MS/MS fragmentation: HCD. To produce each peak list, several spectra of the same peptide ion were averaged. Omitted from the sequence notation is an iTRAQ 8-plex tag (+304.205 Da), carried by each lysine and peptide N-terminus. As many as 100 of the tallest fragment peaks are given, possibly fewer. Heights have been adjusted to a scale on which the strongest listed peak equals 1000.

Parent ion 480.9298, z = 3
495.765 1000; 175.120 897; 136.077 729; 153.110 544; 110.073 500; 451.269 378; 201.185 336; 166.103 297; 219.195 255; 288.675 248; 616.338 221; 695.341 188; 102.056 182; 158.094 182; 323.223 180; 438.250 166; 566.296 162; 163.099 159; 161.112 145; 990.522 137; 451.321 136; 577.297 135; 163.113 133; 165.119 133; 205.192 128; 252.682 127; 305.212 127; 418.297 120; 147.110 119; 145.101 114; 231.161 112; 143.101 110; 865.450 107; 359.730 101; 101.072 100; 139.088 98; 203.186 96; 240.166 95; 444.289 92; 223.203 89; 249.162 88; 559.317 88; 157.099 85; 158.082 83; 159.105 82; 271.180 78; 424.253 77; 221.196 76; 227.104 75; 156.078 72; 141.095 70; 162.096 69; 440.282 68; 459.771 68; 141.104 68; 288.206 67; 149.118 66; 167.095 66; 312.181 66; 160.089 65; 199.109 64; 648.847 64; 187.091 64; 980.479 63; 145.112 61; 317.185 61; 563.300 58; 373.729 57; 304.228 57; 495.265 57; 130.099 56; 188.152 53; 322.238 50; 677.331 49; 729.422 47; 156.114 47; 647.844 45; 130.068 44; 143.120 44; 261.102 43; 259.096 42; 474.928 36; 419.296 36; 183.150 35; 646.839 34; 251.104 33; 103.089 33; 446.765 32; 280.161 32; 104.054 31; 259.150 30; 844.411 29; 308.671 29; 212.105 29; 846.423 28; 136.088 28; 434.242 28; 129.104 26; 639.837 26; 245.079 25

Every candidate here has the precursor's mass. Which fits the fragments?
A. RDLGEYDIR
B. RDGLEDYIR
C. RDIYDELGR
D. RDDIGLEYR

Chosen: B (RDGLEDYIR). Match counts for b and y ions: 11 for A, 15 for B, 5 for C and 5 for D.

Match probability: 99%
Matched peaks: b6^2 (495.77), y1 (175.12), immonium Y (136.08), y3 (451.27), b2^2 (288.68), b3-17 (616.34), y5 (695.34), immonium E (102.06), y1-17 (158.09), b5^2 (438.25), y4 (566.30), b6 (990.52), b7^2 (577.30), cleaved tag (305.21), b1^2 (231.16), y7 (865.45), b2-17 (559.32), y2-17 (271.18), y2 (288.21), y8 (980.48), b3^2 (317.19), b4^2 (373.73), y5-18 (677.33), b4-17 (729.42), precursor-18^3 (474.93), b2-17^2 (280.16), b3-17^2 (308.67), y3-17 (434.24), int ED (245.08)